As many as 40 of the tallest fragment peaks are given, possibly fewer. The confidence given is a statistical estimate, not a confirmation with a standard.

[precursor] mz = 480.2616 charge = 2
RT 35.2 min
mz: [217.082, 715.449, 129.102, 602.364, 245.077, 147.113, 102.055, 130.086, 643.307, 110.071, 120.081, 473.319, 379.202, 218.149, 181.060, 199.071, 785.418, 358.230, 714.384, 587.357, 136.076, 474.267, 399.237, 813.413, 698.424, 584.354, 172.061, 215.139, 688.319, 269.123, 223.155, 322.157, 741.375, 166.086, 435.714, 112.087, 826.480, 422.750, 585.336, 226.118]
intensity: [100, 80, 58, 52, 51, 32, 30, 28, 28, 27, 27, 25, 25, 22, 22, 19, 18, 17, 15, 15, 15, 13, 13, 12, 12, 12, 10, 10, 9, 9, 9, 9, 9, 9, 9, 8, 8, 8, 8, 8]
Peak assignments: y1 +K = 147.113; y2 +A = 218.149; y4 +RV = 473.319; y5 +E = 602.364; y6 +L = 715.449; y6++ = 358.230; y7++ +E = 422.750; b2 +DE = 245.077; b5 +LER = 643.307; b5++ = 322.157; b7 +VA = 813.413; y1-H2O = 129.102; y1-NH3 = 130.086; y5-H2O = 584.354; y5-NH3 = 585.336; y6-NH3 = 698.424; y7-H2O = 826.480; a2 = 217.082; a7 = 785.418; LER internal = 399.237; immonium E = 102.055; immonium R-NH3 = 112.087
Proposed peptide: DELERVAK (prob. 99%)
Mass error: +0.3 ppm
Share of listed intensity explained: 71%
Bonds covered: 7 of 7
Protein's organism: Homo sapiens
Measured neutral mass: 958.509 Da

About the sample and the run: Organism: Homo sapiens. Experimental condition: material: peripheral blood mononuclear cells; clinical group: acute myeloid leukemia; extract: HLA-bound peptides (immunoprecipitation). The peptides under study were measured in the absence of a protease digestion step. The data were collected using HCD fragmentation.